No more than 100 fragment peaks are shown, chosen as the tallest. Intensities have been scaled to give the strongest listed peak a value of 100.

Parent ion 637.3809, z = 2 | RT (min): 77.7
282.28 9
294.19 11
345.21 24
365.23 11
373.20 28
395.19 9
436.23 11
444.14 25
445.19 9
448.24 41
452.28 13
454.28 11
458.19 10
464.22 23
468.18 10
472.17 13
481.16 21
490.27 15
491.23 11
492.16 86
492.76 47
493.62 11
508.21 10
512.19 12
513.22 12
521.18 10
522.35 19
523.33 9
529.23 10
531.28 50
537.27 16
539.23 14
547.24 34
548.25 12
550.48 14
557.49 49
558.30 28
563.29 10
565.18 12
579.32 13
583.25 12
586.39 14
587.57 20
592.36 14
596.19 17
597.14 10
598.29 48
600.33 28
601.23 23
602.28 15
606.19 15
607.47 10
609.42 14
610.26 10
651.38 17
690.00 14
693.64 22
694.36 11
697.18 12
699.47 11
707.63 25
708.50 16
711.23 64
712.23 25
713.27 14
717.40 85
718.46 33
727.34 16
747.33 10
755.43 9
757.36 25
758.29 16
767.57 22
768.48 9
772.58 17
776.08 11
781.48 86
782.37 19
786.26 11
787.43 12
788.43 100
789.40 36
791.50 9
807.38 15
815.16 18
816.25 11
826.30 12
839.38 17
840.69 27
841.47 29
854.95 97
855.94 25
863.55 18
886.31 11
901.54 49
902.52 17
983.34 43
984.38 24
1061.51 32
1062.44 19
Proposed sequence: VLC[+57.0215]LAVAVGHVK[+8.0142] [high, 99%]
PTMs: carbamidomethylation on C3 and a heavy SILAC label on K12 | Formula: C51[13C]6H100N14[15N]2O14S | Calculated mass: 1272.7468 Da | Precursor mass error: +0.4 ppm | Matched intensity: 27% | Bonds covered: 6 of 11 | Precursor neutral mass: 1272.747 Da | Order not fixed by the main ion series: V1-L2, V6-A7, G9-K12
Fragment ions: 788.43 y8 | 717.40 y7 | 531.28 y10(2+) | 901.54 y9 | 448.24 y4 | 789.40 y8 13C | 547.24 y5 | 718.46 y7 13C | 1061.51 y10 | 373.20 b3 or y3-H2O | 345.21 a3 | 1062.44 y10 13C | 902.52 y9 13C | 727.34 b7 | 539.23 b5-H2O | 548.25 y5 13C | 458.19 a4 | 468.18 b4-H2O

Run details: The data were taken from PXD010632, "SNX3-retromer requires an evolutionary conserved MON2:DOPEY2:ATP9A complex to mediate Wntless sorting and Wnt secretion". The sample material stems from Homo sapiens. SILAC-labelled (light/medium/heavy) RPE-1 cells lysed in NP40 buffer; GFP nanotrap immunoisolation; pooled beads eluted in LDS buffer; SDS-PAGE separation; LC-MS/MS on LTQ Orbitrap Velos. The sample: strain: RPE-1; material: cell lysate; extract: GFP nanotrap immunoprecipitation; silac channels: GFP (light), GFP-SNX3 (medium), GFP-SNX12 (heavy). enzyme=trypsin. Instrument: LTQ Orbitrap Velos; fragmentation: CID. Fragment m/z values are accurate only to about 0.5.